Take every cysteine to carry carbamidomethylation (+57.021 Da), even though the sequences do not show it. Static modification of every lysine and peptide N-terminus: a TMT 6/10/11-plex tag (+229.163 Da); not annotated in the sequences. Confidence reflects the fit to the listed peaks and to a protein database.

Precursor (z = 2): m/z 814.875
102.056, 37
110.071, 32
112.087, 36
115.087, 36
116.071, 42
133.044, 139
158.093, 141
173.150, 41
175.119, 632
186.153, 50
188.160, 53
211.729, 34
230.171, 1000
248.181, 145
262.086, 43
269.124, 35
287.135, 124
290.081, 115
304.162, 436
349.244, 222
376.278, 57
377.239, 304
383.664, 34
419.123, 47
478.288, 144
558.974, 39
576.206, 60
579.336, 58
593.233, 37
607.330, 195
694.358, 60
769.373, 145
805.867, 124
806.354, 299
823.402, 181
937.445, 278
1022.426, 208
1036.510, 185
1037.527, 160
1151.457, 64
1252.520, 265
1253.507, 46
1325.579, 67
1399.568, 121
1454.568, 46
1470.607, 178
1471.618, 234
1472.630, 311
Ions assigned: 175.119 y1 +R, 304.162 y2 +E, 593.233 y4 +CE, 806.354 y6 +NV, 1022.426 y8 +SE, 1151.457 y9 +E, 1252.520 y10 +T, 377.239 b1 +F, 478.288 b2 +T, 607.330 b3 +E, 694.358 b4 +S, 823.402 b5 +E, 937.445 b6 +N, 1036.510 b7 +V, 1325.579 b9 +CE, 158.093 y1-17, 287.135 y2-17, 576.206 y4-17, 349.244 a1, 579.336 a3, 805.867 precursor-18^2, 262.086 CE-28 internal, 290.081 CE internal, 419.123 CEE internal, 102.056 immonium E, 112.087 immonium R-17, 133.044 immonium C(cam), 230.171 tag ion
Likeliest peptide: FTESENVCEER
Certainty: high
Modifications: only the fixed ones
Elemental formula: C64[13C]4H106N17[15N]O26S
Monoisotopic mass: 1627.7351 Da
Share of listed intensity explained: 75%
Bonds covered: 9 of 10
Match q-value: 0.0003
Source protein: Albumin domain-containing protein (AFM, A0ABI7XFI2)
Residues: 333-343
Organism: Felis catus
Order not fixed by the main ion series: C8-E9

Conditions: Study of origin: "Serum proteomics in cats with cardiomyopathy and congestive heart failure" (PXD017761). Taxon: Felis catus. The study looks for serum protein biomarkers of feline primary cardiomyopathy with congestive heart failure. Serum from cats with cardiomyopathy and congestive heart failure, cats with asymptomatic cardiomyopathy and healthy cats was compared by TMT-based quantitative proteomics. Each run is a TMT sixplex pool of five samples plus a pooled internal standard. Experimental condition: material: serum. The digestion used trypsin. Instrument used: Q Exactive.